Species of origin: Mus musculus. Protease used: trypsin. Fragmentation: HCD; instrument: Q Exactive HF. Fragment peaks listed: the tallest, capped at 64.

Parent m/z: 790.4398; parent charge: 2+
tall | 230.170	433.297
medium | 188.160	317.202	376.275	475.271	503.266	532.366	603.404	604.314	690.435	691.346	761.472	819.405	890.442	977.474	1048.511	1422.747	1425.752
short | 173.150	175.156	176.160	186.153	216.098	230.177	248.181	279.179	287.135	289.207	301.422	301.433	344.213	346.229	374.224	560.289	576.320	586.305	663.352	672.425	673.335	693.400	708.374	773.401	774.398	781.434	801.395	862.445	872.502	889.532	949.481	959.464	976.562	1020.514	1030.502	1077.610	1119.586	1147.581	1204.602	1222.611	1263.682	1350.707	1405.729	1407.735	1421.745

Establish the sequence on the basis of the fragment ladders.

The precursor is at m/z 790.4398, its charge is 2+, and its neutral mass is 1578.865 Da.

y series read C-terminus first; origin at water plus a proton (19.018):
y1 376.275: +357.257 = K(+229.16)
y2 433.297: +57.022 = G
y3 532.366: +99.069 = V
y4 603.404: +71.038 = A
y5 690.435: +87.031 = S
y6 761.472: +71.037 = A
y7 889.532: +128.060 = Q
y8 976.562: +87.030 = S
y9 1077.610: +101.048 = T
y 1263.682: +186.072 = a mass that would fit W, or A + D, or E + G
Final y -> MH+: 316.19 = S with the terminal +229.16

Here is the b series, read from the N-terminus and starting from a proton (1.007):
b1 317.202: +316.195 = S with the terminal +229.16
b2 374.224: +57.022 = G
b3 503.266: +129.042 = E
b4 604.314: +101.048 = T
b5 691.346: +87.032 = S
b6 819.405: +128.059 = Q
b7 890.442: +71.037 = A
b8 977.474: +87.032 = S
b9 1048.511: +71.037 = A
b10 1147.581: +99.070 = V
b11 1204.602: +57.021 = G
From the last b ion to the whole peptide (MH+ - H2O): 357.26 = K(+229.16)

The match is [+229.1629]-SGETSQASAVGK[+229.1629] (calculated mass 1578.862 Da).

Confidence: 99%
Matched peaks:
216.098 int(SQ)
230.170 intact tag
287.135 int(SQA)
289.207 a1+
317.202 b1+
346.229 a2+
374.224 b2+
376.275 y1+
433.297 y2+
475.271 a3+
503.266 b3+
532.366 y3+
576.320 a4+
586.305 b4-H2O+
603.404 y4+
604.314 b4+
663.352 a5+
672.425 y5-H2O+
673.335 b5-H2O+
690.435 y5+
691.346 b5+
761.472 y6+
781.434 p-H2O++
801.395 b6-H2O+
819.405 b6+
862.445 a7+
872.502 y7-NH3+
889.532 y7+
890.442 b7+
949.481 a8+
959.464 b8-H2O+
976.562 y8+
977.474 b8+
1020.514 a9+
1030.502 b9-H2O+
1048.511 b9+
1077.610 y9+
1119.586 a10+
1147.581 b10+
1204.602 b11+
1263.682 y11+